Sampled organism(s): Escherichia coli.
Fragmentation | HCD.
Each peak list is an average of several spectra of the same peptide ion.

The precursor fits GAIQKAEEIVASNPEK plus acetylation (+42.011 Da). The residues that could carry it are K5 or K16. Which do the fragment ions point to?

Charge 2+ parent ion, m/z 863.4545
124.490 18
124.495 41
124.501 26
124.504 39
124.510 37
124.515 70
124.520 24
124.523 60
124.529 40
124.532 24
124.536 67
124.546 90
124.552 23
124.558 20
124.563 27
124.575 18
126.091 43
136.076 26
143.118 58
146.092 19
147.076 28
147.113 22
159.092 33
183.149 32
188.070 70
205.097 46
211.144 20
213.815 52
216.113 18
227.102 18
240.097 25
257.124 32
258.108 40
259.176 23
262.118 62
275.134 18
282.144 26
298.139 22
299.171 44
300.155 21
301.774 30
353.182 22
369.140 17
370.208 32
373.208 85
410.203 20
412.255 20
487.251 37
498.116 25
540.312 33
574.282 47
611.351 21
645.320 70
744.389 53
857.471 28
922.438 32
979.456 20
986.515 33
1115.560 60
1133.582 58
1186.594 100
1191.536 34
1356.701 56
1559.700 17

So it is K5: GAIQK[Acetyl]AEEIVASNPEK. Judged by y3 at 373.208, y6 at 645.320 and y11 at 1186.594, the fit is to K5 and not to K16.

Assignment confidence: very high, 98%
Identified fragments:
147.113 y1 +K
373.208 y3 +PE
487.251 y4 +N
574.282 y5 +S
645.320 y6 +A
744.389 y7 +V
857.471 y8 +I
986.515 y9 +E
1115.560 y10 +E
1186.594 y11 +A
1356.701 y12 +K[Acetyl]
370.208 b4
540.312 b5 +K[Acetyl]
611.351 b6 +A
353.182 b4-17
412.255 internal IQK[Acetyl]
126.091 imm. K(ac)-17
143.118 imm. K(ac)